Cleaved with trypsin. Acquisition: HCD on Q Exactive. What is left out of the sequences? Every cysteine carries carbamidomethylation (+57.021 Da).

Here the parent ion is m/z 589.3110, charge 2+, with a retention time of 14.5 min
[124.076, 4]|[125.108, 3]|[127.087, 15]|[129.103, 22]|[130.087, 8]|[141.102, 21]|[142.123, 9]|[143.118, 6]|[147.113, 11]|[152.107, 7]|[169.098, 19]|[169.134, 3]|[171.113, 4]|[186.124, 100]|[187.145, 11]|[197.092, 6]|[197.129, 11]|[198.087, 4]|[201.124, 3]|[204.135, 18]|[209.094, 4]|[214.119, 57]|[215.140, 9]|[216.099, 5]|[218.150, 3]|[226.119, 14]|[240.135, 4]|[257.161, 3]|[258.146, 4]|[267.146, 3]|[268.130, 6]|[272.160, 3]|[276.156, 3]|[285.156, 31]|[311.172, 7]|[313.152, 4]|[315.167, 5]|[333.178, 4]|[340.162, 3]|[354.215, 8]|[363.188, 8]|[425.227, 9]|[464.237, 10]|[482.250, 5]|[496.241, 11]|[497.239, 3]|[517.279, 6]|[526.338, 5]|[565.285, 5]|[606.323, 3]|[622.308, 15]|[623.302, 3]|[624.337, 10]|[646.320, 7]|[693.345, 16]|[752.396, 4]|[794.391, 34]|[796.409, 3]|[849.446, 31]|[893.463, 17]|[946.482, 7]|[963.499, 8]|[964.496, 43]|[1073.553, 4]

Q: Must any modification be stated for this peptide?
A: No, nothing to report.

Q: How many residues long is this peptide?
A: It has 10 residues.

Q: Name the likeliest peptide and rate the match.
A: LTNPQKYEGK 90%

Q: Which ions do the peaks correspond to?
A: [(147.113, "y1"), (204.135, "y2"), (333.178, "y3"), (496.241, "y4"), (624.337, "y5"), (752.396, "y6"), (849.446, "y7"), (425.227, "y7 2+"), (963.499, "y8"), (482.250, "y8 2+"), (215.140, "b2"), (129.103, "y1-H2O"), (130.087, "y1-NH3"), (186.124, "y2-H2O"), (315.167, "y3-H2O"), (606.323, "y5-H2O"), (197.129, "b2-H2O"), (311.172, "b3-H2O"), (187.145, "a2"), (313.152, "internal TNP"), (340.162, "internal NPQ"), (354.215, "internal PQK"), (517.279, "internal PQKY"), (646.320, "internal PQKYE")]